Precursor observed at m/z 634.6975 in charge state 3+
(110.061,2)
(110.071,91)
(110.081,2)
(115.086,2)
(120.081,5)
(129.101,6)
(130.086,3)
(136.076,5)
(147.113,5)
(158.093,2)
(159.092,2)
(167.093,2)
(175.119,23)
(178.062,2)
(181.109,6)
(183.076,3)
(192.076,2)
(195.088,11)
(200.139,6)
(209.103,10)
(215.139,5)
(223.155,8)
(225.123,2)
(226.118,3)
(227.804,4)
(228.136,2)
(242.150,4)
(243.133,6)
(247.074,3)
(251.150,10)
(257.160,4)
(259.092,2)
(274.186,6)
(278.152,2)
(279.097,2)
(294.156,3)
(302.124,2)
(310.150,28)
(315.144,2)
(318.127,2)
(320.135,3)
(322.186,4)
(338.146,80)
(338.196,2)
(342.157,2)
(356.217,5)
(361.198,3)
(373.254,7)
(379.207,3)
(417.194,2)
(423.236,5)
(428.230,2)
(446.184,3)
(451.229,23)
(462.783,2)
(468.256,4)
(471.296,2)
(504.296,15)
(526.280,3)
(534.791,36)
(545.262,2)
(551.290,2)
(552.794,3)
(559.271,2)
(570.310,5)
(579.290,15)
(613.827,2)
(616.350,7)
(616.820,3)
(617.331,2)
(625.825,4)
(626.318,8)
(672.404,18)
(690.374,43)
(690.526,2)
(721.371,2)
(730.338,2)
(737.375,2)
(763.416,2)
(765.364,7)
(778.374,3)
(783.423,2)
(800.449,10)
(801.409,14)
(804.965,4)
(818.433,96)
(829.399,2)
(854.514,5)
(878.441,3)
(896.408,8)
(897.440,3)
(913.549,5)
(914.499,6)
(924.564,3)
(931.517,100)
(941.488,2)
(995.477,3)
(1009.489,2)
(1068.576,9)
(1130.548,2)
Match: GHVDIALARPLIEEAGLK
Assignment confidence: 60%
Measured neutral mass: 1901.071 Da
Marked peaks: imm(H) (110.071), y1-18 (129.101), y1-17 (130.086), y1 (147.113), a2 (167.093), b2 (195.088), b3 (294.156), y15^2 (804.965), y16^2 (854.514)

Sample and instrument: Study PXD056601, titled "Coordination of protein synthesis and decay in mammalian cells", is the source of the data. The origin of the sample is Mus musculus. Protease: trypsin. These are HCD spectra acquired on Orbitrap Exploris 480.